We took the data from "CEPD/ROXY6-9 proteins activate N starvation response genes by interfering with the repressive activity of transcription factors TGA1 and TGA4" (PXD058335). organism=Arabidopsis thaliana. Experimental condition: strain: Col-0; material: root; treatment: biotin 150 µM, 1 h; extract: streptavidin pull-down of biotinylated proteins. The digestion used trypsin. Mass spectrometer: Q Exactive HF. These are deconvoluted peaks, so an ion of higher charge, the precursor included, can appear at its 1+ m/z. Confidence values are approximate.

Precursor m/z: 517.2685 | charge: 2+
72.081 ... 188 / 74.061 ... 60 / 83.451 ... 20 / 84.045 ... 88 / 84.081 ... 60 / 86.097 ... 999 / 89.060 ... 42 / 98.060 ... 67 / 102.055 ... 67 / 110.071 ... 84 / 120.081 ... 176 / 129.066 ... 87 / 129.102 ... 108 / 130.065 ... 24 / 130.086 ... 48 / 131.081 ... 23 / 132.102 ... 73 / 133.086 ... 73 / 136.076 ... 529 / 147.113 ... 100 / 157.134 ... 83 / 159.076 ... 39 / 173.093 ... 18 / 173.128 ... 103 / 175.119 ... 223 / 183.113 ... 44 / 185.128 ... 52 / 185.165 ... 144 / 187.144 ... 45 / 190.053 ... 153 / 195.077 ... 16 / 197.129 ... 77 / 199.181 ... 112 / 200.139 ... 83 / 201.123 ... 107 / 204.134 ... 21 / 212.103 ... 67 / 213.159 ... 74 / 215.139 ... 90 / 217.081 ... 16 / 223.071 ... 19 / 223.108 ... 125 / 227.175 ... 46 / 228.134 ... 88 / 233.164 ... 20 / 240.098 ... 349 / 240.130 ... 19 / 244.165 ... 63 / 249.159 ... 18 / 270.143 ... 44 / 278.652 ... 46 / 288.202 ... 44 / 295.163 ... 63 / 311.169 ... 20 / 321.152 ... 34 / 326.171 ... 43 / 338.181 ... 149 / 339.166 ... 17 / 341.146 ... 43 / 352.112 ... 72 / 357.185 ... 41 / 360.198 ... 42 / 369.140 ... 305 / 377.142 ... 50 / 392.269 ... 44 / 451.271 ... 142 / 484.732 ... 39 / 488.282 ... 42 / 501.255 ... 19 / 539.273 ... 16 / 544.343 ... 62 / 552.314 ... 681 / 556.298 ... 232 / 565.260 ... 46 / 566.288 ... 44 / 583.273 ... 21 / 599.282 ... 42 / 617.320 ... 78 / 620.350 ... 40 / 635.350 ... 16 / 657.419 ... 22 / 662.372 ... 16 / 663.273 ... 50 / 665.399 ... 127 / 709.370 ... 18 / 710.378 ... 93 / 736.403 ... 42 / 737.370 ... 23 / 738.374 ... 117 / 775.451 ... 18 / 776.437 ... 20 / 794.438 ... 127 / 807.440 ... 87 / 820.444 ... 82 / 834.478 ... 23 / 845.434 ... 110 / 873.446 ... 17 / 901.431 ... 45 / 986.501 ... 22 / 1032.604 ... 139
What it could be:
- [-17.0265]-QQEITLYR [99%]
Calculated monoisotopic mass: 1032.5240 Da | Precursor mass error: -1.5 ppm | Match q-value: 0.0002
Peaks accounted for: imm(T) = 74.061 | a1 = 84.045 | imm(L/I) = 86.097 | imm(E) = 102.055 | imm(Y) = 136.076 | y1 = 175.119 | internal IT-CO = 187.144 | internal IT-H2O = 197.129 | a2 = 212.103 | internal IT = 215.139 | b2-NH3 = 223.071 | b2 = 240.098 | y2-NH3 = 321.152 | y2 = 338.181 | a3 = 341.146 | b3-NH3 = 352.112 | b3 = 369.140 | y3 = 451.271 | y4 = 552.314 | b5-H2O = 565.260 | b5 = 583.273 | y5 = 665.399 | y6-H2O = 776.437 | y6 = 794.438